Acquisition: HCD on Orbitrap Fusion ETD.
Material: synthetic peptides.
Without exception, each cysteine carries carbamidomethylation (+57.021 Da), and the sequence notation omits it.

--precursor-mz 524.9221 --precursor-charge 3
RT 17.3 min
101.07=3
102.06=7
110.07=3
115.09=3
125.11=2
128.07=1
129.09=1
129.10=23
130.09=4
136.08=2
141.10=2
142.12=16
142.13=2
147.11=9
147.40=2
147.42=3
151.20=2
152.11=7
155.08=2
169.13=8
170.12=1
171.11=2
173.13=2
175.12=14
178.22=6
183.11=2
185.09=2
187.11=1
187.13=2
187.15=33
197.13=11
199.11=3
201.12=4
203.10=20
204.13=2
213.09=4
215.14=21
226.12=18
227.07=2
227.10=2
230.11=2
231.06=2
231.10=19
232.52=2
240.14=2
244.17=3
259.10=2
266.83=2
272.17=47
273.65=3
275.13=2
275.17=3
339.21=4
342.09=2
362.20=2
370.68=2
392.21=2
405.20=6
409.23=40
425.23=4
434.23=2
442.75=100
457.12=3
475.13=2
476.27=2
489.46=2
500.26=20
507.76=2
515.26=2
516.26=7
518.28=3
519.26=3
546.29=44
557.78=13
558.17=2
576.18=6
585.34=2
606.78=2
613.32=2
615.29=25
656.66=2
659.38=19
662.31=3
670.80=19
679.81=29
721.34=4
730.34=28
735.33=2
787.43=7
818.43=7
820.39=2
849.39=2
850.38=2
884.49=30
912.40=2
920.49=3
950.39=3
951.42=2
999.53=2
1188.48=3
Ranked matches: {"LTEDDDPQIHHPR": "firm, 99%"}
Chemical formula: C66H101N21O24
Theoretical neutral mass: 1571.7328 Da
Precursor mass error: +7.4 ppm
Intensity explained: 74%
Bonds covered: 12 of 12
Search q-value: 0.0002
Residues whose order the peaks leave open: none
What each peak is: 101.07: imm Q; 102.06: imm E; 110.07: imm H; 175.12: y(1); 185.09: int(DP-CO); 187.15: a(2); 197.13: b(2)-H2O; 203.10: int(TE-CO); 213.09: int(DP); 215.14: b(2); 226.12: int(PQ); 231.06: int(DD); 231.10: int(TE); 272.17: y(2); 273.65: y(4)(2+); 275.13: int(HH); 339.21: int(PQI); 392.21: y(3)-NH3; 409.23: y(3); 434.23: y(7)-NH3(2+); 442.75: y(7)(2+); 475.13: int(EDDD); 476.27: int(PQIH); 500.26: y(8)(2+); 546.29: y(4); 557.78: y(9)(2+); 606.78: y(10)-NH3(2+); 613.32: int(PQIHH); 615.29: y(10)(2+); 659.38: y(5); 670.80: y(11)-H2O(2+); 679.81: y(11)(2+); 721.34: y(12)-H2O(2+); 730.34: y(12)(2+); 787.43: y(6); 884.49: y(7); 999.53: y(8)